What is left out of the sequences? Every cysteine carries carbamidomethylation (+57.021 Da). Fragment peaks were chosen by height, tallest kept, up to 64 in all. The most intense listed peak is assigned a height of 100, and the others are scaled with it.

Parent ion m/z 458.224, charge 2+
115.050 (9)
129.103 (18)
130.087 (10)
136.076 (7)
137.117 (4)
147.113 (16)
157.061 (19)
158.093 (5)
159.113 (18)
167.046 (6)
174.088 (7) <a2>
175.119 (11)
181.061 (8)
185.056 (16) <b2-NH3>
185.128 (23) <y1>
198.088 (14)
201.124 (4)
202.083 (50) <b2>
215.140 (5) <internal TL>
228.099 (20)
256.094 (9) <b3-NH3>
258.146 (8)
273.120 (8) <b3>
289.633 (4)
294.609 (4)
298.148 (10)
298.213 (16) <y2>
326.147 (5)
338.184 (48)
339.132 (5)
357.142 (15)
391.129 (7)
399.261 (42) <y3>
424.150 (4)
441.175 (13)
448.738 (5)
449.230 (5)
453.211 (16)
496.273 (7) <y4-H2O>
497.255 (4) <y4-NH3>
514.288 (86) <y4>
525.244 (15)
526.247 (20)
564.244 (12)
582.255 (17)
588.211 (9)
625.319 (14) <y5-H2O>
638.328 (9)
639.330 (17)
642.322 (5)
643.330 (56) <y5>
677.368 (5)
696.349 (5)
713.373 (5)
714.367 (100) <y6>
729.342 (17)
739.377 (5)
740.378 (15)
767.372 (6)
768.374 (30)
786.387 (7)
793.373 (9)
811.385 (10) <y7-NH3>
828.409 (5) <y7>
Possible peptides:
#1 SNAEDTLR(+10), confident, 99%
Monoisotopic mass: 914.4333 Da; Matched intensity: 46%; Bond coverage: 7 of 7; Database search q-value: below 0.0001; Protein match: Plectin (PLEC, Q15149); Location: 2090-2097; Species: Homo sapiens; Neutral mass: 914.433 Da

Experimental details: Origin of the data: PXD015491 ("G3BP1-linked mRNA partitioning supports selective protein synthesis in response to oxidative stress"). The sample originates from Homo sapiens. The study asks how the stress granule nucleator G3BP1 partitions mRNAs and proteins under arsenite-induced oxidative stress in prostate cancer PC-3 cells. For proteomics, APEX proximity labelling compared heavy SILAC cells expressing APEX-G3BP1 with light SILAC cells expressing empty APEX vector, with or without arsenite. Biotinylated proteins were pulled down with streptavidin and the light and heavy samples were mixed per run. Conditions of this sample: strain: PC-3; material: cells; extract: streptavidin pull-down of APEX-biotinylated proteins; silac mix: light empty-vector APEX control and heavy APEX-G3BP1. Proteolytic enzyme: trypsin. Setup: Orbitrap Fusion Lumos, HCD.